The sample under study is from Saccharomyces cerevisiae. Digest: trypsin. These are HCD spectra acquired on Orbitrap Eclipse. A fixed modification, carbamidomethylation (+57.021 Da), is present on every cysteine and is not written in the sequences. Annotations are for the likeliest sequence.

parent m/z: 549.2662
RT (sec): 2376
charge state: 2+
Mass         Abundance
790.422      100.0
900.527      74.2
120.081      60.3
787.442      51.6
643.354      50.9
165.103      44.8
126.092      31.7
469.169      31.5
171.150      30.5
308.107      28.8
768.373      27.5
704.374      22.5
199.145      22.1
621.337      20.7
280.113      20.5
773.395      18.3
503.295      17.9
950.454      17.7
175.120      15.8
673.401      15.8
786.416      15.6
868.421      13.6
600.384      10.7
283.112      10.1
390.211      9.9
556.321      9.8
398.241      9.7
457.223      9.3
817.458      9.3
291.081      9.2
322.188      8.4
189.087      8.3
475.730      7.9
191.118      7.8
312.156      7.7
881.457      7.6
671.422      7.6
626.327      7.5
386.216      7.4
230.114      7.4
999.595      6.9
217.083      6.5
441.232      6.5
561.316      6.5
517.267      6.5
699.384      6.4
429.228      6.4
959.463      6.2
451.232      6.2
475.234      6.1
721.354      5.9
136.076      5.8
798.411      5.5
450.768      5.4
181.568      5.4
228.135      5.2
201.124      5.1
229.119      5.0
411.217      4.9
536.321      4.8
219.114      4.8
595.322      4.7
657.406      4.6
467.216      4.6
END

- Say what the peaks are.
  230.114 y2; 386.216 y3; 556.321 y4; 643.354 y5; 790.422 y6; 950.454 y7; 475.730 y7^2; 308.107 b2; 868.421 b6; 626.327 y5-17; 773.395 y6-17; 467.216 y7-17^2; 280.113 a2; 561.316 int FSK(ac)R; 120.081 immonium F; 126.092 immonium K(ac)-17

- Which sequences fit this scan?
  FCFSK(ac)RPN (very strong)

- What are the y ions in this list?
  y2, y3, y4, y5, y6 and y7.

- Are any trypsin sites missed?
  No site was missed.

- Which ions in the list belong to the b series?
  b2 and b6.

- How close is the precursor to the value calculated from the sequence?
  The m/z should be 549.2635 in theory, so the error is +5.0 ppm.